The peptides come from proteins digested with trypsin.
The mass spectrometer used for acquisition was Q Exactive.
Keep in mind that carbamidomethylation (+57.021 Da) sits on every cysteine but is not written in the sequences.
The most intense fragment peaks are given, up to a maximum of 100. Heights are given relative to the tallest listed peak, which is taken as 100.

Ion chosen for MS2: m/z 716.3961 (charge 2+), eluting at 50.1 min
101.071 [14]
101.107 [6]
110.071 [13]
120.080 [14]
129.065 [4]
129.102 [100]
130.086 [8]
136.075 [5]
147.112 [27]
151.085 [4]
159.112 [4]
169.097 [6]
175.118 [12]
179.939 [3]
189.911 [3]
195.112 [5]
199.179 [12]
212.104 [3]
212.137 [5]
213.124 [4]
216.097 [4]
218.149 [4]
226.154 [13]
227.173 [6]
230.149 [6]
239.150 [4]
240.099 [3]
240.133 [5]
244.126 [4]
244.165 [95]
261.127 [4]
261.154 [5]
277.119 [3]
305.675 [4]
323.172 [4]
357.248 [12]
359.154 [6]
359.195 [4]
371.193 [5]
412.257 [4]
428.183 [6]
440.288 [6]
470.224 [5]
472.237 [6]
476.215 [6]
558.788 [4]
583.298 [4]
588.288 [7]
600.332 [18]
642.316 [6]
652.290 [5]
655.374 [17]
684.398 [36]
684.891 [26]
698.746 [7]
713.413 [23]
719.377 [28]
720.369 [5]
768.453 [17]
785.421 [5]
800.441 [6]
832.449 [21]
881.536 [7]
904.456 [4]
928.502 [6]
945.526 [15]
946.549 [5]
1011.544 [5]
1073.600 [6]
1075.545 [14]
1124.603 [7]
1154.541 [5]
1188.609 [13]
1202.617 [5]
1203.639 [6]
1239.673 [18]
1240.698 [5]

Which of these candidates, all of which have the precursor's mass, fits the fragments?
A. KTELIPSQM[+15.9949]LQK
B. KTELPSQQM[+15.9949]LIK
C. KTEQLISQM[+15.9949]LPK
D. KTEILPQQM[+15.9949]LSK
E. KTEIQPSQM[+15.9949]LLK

Answer: C
Matches (b and y ions) = 4 for A, 4 for B, 15 for C, 4 for D and 6 for E.

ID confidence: very high
Peak identities: y1 +K 147.112 | y2 +P 244.165 | y3 +L 357.248 | y6 +SQM[+15.9949] 719.377 | y7 +I 832.449 | y8 +L 945.526 | y9 +Q 1073.600 | y10 +E 1202.617 | b2 +KT 230.149 | b3 +E 359.195 | b5 +QL 600.332 | b6 +I 713.413 | b7 +S 800.441 | b8 +Q 928.502 | b9 +M[+15.9949] 1075.545 | b10 +L 1188.609 | y1-H2O 129.102 | y1-NH3 130.086 | y2-H2O 226.154 | y4-CH4SO 440.288 | y6-CH4SO 655.374 | y7-CH4SO 768.453 | y8-CH4SO 881.536 | b2-H2O 212.137 | b2-NH3 213.124 | b4-NH3 470.224 | b5-NH3 583.298 | b9-CH4SO 1011.544 | a1 101.107 | prec-CH4SO^2 684.398 | TEQ internal 359.154 | EQL internal 371.193 | TEQL internal 472.237 | ISQM[+15.9949] internal 476.215 | imm(Q) 101.071